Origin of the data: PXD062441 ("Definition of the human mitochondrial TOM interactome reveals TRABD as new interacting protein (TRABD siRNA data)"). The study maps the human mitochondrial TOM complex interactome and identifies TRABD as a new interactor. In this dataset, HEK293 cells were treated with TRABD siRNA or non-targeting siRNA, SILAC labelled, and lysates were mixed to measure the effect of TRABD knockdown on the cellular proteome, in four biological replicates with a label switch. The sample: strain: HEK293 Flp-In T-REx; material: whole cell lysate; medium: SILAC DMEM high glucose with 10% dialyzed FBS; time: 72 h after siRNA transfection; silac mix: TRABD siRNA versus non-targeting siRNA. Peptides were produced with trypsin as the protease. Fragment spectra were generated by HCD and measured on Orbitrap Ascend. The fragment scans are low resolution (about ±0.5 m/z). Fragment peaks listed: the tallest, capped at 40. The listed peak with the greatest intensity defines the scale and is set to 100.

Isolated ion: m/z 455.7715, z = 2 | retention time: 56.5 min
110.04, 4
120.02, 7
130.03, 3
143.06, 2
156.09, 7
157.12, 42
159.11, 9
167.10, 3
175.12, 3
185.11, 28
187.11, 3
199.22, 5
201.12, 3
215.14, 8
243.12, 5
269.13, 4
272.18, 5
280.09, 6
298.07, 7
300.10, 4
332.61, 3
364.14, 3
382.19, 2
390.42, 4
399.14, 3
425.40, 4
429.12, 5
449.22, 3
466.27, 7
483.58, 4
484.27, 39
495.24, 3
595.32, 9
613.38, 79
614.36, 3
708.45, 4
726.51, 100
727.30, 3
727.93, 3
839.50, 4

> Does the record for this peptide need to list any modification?
Yes, it bears a heavy SILAC label on R7.

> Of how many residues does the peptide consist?
Peptide length = 7 residues.

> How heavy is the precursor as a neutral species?
Computed: 909.528 Da. Method: (m/z − 1.00728) × 2.

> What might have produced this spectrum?
- ALIEWIR(+10): near certain, 99%

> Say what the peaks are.
157.12 -> a2, 159.11 -> Imm-W, 185.11 -> y1 or b2, 466.27 -> y3-H2O, 484.27 -> y3, 595.32 -> b5-H2O or y4-H2O, 613.38 -> y4, 614.36 -> y4 isotope, 726.51 -> y5 or b6, 839.50 -> y6

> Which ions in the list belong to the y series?
y3, y4 and y6.